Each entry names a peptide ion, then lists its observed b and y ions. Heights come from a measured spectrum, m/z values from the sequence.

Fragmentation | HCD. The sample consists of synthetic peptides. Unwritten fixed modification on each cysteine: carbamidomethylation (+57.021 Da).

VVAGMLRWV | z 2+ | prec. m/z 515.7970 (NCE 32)
118.0863 1 y1
199.1441 23 b2
270.1812 3 b3
304.1656 1 y2
460.2667 3 y3
573.3508 9 y4
704.3912 5 y5
727.4283 1 b7
761.4127 25 y6
832.4498 100 y7
931.5182 8 y8

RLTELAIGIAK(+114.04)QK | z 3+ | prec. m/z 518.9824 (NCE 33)
147.1128 2 y1
275.1714 7 y2
294.6768 2 y4++
307.1870 2 b5++
342.7056 5 b6++
351.2189 3 y5++
379.7296 2 y6++
399.2476 2 b7++
427.7584 2 b8++
436.2716 2 y7++
500.2827 23 b4
517.3093 18 y3
588.3464 45 y4
613.3668 36 b5
684.4039 100 b6
701.4304 15 y5
758.4519 68 y6
797.4880 12 b7
854.5094 32 b8
871.5359 10 y7
942.5731 2 y8
967.5935 2 b9
1055.6571 1 y9

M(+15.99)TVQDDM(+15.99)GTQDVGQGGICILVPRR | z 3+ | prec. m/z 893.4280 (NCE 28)
175.1190 25 y1
249.0903 70 b2
264.1743 13 y4++
348.1588 49 b3
428.2728 13 y3
457.2737 15 y7++
476.2173 8 b4
570.8372 14 y10++
591.2443 9 b5
663.3771 35 y12++
712.9114 57 y13++
770.4249 15 y14++
834.4541 24 y15++
884.9780 15 y16++
913.4887 56 y17++
987.0064 43 y18++
1044.5199 41 y19++
1102.0333 100 y20++
1166.0626 92 y21++
1215.5968 62 y22++
1266.1207 15 y23++

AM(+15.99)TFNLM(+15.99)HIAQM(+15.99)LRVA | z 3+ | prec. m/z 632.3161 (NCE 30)
189.1234 2 y2
219.0798 55 b2
320.1275 18 b3
345.2245 7 y3
367.2049 2 y6++
402.7234 2 y7++
458.3085 8 y4
459.2655 2 y8++
467.1959 1 b4
489.7122 2 b8++
527.7949 13 y9++
601.3126 16 y10++
657.8547 13 y11++
714.8762 41 y12++
733.4025 19 y6
788.4103 43 y13++
804.4396 56 y7
838.9342 100 y14++
917.5237 15 y8
1054.5826 13 y9
1201.6180 3 y10